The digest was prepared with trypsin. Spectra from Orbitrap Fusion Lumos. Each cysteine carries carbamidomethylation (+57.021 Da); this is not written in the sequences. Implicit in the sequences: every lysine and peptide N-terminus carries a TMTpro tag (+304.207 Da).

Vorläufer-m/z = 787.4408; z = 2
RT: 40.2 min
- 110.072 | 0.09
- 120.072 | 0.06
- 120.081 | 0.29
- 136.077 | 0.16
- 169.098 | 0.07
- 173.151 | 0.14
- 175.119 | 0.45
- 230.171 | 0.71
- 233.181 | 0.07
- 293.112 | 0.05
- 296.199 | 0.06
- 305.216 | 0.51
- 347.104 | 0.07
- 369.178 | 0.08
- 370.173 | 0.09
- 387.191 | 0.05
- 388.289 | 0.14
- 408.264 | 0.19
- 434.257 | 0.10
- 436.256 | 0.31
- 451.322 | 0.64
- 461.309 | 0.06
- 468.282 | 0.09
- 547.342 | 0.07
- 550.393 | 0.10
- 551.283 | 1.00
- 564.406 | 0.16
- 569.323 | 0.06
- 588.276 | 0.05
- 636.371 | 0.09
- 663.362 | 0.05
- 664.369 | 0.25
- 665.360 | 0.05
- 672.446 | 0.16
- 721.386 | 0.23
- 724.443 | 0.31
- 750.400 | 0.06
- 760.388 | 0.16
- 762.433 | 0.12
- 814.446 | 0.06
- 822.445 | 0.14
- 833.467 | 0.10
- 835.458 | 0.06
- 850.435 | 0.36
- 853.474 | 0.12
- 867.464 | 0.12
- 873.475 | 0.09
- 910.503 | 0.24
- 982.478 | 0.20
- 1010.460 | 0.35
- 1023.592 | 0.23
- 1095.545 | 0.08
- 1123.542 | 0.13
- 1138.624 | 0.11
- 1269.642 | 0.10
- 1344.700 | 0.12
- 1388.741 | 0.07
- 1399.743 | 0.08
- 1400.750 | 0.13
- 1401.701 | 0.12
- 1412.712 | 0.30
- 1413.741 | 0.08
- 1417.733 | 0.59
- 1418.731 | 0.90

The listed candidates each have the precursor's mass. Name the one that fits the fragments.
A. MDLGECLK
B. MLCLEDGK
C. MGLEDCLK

The answer is A. Matched b and y ions: 14 for A, 5 for B and 8 for C.

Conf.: strong, 90%
Annotation:
m/z 551.283: b2+
m/z 451.322: y1+
m/z 305.216: intact tag
m/z 850.435: b5+
m/z 1010.460: b6+
m/z 724.443: y3+
m/z 436.256: b1+
m/z 664.369: b3+
m/z 910.503: y5+
m/z 1023.592: y6+
m/z 721.386: b4+
m/z 408.264: a1+
m/z 564.406: y2+
m/z 1123.542: b7+
m/z 853.474: y4+
m/z 1138.624: y7+
m/z 636.371: a3+
m/z 347.104: int. GEC
m/z 835.458: y4-H2O+